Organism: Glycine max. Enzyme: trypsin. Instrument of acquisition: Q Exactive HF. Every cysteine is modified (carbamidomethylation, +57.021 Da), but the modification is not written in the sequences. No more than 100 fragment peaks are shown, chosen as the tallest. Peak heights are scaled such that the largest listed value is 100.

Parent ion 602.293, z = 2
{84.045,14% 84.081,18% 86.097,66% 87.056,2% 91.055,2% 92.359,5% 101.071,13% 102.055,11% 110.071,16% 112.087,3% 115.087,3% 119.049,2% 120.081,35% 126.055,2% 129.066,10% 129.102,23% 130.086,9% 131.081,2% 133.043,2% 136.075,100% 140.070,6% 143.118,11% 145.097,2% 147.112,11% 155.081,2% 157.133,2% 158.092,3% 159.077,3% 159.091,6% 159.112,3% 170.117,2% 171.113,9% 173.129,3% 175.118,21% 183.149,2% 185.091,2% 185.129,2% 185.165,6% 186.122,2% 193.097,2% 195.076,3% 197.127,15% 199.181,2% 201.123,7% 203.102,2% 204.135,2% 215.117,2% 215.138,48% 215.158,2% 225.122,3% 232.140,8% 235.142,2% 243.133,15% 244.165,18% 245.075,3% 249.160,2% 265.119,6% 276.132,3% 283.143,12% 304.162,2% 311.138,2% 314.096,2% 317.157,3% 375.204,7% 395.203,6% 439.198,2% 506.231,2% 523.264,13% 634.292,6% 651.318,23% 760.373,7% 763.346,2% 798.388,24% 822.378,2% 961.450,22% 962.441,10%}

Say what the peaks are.
y1 +R at 175.118; y2 +G at 232.140; y3 +Y at 395.203; y4 +Q at 523.264; y5 +Q at 651.318; y6 +F at 798.388; y7 +Y at 961.450; b2 +EI at 243.133; y1-NH3 at 158.092; y4-NH3 at 506.231; y5-NH3 at 634.292; b2-H2O at 225.122; a1 at 102.055; a2 at 215.138; int FQ at 276.132; int YF-CO at 283.143; int YF at 311.138; int YFQ at 439.198; immonium E-H2O at 84.045; immonium L/I at 86.097; immonium Q at 101.071; immonium R-NH3 at 112.087; immonium F at 120.081; immonium Y at 136.075

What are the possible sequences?
* EIYFQQYGR (99%)

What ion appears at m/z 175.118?
It is y1 at m/z 175.118: the last residue (R), charge 1+.

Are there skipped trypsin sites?
None.

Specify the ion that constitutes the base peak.
You are looking at immonium Y at m/z 136.075, which corresponds to the immonium ion of tyrosine.

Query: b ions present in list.
b2.